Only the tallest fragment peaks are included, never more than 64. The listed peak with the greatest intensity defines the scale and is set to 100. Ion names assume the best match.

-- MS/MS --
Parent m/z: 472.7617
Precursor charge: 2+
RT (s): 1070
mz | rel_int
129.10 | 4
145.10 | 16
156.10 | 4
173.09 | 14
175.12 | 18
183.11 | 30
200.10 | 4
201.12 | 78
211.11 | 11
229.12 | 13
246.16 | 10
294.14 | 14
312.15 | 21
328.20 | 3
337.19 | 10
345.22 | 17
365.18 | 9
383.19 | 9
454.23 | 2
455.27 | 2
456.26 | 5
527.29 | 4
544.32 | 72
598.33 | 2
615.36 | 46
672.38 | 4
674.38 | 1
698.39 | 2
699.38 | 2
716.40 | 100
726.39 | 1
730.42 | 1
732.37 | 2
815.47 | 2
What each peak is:
- 175.12: y1 +R
- 246.16: y2 +A
- 345.22: y3 +V
- 544.32: y5 +AQ
- 615.36: y6 +A
- 716.40: y7 +T
- 815.47: y8 +V
- 229.12: b2 +EV
- 328.20: y3-NH3
- 455.27: y4-H2O
- 456.26: y4-NH3
- 527.29: y5-NH3
- 598.33: y6-NH3
- 698.39: y7-H2O
- 211.11: b2-H2O
- 312.15: b3-H2O
- 383.19: b4-H2O
- 454.23: b5-H2O
- 201.12: a2
- 145.10: int TA-CO
- 173.09: int TA
- 200.10: int AQ
Top hit: EVTAAQVAR [0.99]
Formula: C39H69N13O14
Theoretical neutral mass: 943.5087 Da
Intensity explained: 84%
Bonds covered: 7 of 8
Source protein: CCR4-NOT transcription complex subunit 1 (CNOT1, A5YKK6)
Residues: 284-292
Protein's organism: Homo sapiens
Neutral mass: 943.509 Da

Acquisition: The sample was sourced from Homo sapiens. The study asks how cells balance plasma membrane budding and late endosome fusion in extracellular vesicle release, following up a CRISPRa screen that identified MARCKSL1 as a regulator of CD63 surface display. These runs are gel bands from TurboID proximity biotinylation pull-downs used to find MARCKSL1 interaction partners in human cells. The digesting enzyme was trypsin. Spectra were acquired by HCD fragmentation.